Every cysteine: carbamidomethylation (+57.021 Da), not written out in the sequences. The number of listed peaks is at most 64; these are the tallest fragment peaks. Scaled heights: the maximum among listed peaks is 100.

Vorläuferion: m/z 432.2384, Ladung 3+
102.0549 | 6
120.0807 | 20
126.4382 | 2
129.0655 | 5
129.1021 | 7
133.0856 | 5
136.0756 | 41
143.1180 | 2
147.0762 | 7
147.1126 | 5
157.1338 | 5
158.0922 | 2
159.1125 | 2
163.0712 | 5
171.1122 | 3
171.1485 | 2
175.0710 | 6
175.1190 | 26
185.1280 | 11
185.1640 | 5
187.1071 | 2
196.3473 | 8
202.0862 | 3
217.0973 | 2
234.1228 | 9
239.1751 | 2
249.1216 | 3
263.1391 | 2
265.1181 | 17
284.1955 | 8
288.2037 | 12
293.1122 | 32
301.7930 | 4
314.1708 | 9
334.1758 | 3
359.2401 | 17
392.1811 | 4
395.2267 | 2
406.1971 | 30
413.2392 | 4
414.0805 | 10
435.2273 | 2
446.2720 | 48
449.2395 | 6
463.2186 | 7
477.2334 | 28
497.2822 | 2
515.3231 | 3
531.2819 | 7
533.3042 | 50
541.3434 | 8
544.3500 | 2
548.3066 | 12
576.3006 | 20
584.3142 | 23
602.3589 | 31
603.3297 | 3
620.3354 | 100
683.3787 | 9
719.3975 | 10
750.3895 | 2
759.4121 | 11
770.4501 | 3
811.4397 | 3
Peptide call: YELAVVSSSALR (0.99)
Modifications: none; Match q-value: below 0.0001; Taxon: Sordaria macrospora; Neutral mass: 1293.693 Da; Order taken from the database: Y1-E2
Fragment matches: y1 = 175.1190 | y2 = 288.2037 | y3 = 359.2401 | y4 = 446.2720 | y5 = 533.3042 | y6 = 620.3354 | y7 = 719.3975 | b2 = 293.1122 | b3 = 406.1971 | b4 = 477.2334 | b5 = 576.3006 | y1-NH3 = 158.0922 | a2 = 265.1181 | a4 = 449.2395 | a5 = 548.3066 | internal-AV-CO = 143.1180 | internal-SS-CO = 147.0762 | internal-LA-CO = 157.1338 | internal-VS-CO = 159.1125 | internal-AV = 171.1122 | internal-SS = 175.0710 | internal-LA = 185.1280 | internal-VS = 187.1071 | internal-LAV = 284.1955 | internal-ELA = 314.1708 | internal-ELAV = 413.2392 | immonium E = 102.0549 | immonium Y = 136.0756

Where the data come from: Sampled organism(s): Sordaria macrospora. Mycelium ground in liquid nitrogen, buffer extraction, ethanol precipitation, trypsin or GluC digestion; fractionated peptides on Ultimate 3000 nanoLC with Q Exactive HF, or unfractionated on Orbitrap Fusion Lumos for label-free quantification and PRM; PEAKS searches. Experimental condition: strain: R19027 (wild type); genotype: wild type; genome: PRJNA391581; material: mycelium; time: 7 days; medium: BMM liquid medium; method: trypsin digestion, pH 8. Proteolysis was carried out with trypsin.